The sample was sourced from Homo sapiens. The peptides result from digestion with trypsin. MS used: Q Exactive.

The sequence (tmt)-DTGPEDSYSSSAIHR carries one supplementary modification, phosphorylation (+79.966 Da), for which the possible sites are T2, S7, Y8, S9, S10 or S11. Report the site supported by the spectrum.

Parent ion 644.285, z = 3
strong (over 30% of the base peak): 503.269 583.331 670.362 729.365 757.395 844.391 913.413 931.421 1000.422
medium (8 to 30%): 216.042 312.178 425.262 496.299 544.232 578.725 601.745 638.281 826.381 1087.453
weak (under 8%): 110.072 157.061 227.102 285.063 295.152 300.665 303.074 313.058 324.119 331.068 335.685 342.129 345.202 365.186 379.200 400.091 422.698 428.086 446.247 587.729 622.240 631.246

Modified at Y8: (tmt)-DTGPEDSY(ph)SSSAIHR. Y8 accounts for b7 at 931.421 and y8 at 1000.422, which S7 cannot do. Supporting ion data: y7^2 at 379.200 and y7 at 757.395. Fit: Y8, not S9. Looking at y7^2 at 379.200, y6 at 670.362 and y7 at 757.395, the match is with Y8, not with S10.

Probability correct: 99%
Peak labels: 110.072 = imm. H, 216.042 = imm. Y(ph), 227.102 = int. PE, 295.152 = y2-NH3, 303.074 = int. SY(ph)-CO, 312.178 = y2, 313.058 = int. SY(ph)-H2O, 324.119 = int. PED-H2O, 331.068 = int. SY(ph), 335.685 = y6^2, 342.129 = int. PED, 379.200 = y7^2, 425.262 = y3, 446.247 = b2, 496.299 = y4, 503.269 = b3, 544.232 = y9^2, 583.331 = y5, 601.745 = y10^2, 638.281 = precursor-H2O^3, 670.362 = y6, 729.365 = b5, 757.395 = y7, 826.381 = b6-H2O, 844.391 = b6, 913.413 = b7-H2O, 931.421 = b7, 1000.422 = y8, 1087.453 = y9